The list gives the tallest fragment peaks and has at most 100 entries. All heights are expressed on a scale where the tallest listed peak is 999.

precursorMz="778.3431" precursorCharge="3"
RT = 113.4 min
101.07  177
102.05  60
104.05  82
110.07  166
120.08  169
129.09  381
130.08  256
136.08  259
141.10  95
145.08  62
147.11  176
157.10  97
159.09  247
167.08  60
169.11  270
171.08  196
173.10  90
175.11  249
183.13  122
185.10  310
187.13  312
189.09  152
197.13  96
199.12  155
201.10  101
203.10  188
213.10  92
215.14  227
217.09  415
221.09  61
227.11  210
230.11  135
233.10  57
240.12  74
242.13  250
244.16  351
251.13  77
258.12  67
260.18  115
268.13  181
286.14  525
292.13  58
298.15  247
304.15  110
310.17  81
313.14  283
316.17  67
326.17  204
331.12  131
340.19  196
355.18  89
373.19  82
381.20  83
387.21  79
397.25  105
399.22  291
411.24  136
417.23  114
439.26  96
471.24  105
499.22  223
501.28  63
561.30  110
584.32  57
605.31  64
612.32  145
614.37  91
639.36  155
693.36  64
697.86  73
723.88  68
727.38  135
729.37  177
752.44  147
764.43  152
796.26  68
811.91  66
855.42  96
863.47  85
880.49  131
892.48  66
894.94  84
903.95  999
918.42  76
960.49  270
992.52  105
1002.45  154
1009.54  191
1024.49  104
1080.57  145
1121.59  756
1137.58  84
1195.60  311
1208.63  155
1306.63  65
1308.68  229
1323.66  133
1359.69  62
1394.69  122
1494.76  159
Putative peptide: TDNPAEC[Methylthio]YANAQEQLNQHIK
Confidence: 0.90
Not ruled out: none
Error: -5.9 ppm | Explained intensity: 17% | Bonds covered: 10 of 19 | Taxon: Gallus gallus | Observed mass: 2332.007 Da | Stretches of unproven order: T1-D2, P4-A5, E6-N10, N16-Q17, H18-K20
Assigned peaks:
  397.25 y3
  639.36 y5
  752.44 y6
  880.49 y7
  1009.54 y8
  1137.58 y9
  1208.63 y10
  217.09 b2
  331.12 b3
  499.22 b5
  130.08 y1-NH3
  863.47 y7-NH3
  992.52 y8-NH3
  189.09 a2
  110.07 immonium H
  136.08 immonium Y

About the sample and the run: The sample originates from Gallus gallus. Experimental condition: strain: specific-pathogen-free White Leghorn; material: spleen; time: 4 days post-infection. Digestion was done with trypsin. Instrument of acquisition: Q Exactive.